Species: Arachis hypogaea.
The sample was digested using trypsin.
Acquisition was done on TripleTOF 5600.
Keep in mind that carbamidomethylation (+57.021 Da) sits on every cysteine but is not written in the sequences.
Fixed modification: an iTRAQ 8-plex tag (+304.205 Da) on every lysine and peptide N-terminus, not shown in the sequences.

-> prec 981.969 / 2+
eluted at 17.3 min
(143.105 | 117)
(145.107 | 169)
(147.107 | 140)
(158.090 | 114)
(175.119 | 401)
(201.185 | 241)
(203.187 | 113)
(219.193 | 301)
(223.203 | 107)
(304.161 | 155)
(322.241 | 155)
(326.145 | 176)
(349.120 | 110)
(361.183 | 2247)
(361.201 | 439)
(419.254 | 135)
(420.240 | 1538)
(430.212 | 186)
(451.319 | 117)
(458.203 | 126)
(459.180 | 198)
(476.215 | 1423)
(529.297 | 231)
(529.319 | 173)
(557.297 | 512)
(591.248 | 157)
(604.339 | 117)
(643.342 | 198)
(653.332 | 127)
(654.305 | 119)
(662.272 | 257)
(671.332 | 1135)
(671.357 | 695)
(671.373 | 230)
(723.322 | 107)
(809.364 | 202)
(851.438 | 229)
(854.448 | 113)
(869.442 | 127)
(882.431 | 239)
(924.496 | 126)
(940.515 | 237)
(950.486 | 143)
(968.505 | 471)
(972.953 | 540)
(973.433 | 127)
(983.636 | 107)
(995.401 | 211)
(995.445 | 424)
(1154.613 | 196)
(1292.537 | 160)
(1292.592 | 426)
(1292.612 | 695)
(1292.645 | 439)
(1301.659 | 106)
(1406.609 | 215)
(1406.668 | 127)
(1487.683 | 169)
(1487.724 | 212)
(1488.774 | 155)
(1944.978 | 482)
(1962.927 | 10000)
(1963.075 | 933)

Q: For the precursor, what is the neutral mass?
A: The neutral mass is 1961.923 Da, from (m/z − 1.00728) × 2.

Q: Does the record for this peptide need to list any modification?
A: Yes, the following: deamidation on N11.

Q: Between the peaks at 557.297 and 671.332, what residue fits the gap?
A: Here the gap is 114.035, a match for asparagine (N) with its residue mass of 114.043.

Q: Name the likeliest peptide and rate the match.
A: DHNPTVWFADN[+0.9840]GER
Probability correct: 99%
Other possibilities: none in contention

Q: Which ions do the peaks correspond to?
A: {"y1-NH3": 158.09, "y1": 175.12, "y2": 304.16, "y3": 361.18, "b1": 420.24, "y4-H2O": 458.20, "y4-NH3": 459.18, "y4": 476.22, "a2": 529.30, "b2": 557.30, "y5": 591.25, "a3": 643.34, "b3-H2O": 653.33, "b3-NH3": 654.31, "y6": 662.27, "b3": 671.33, "b5-H2O": 851.44, "b5": 869.44, "a6": 940.52, "b6-H2O": 950.49, "b6": 968.51, "parent-H2O++": 972.95, "y11": 1292.59, "b8": 1301.66, "y12": 1406.61, "b10": 1487.72, "parent": 1962.93}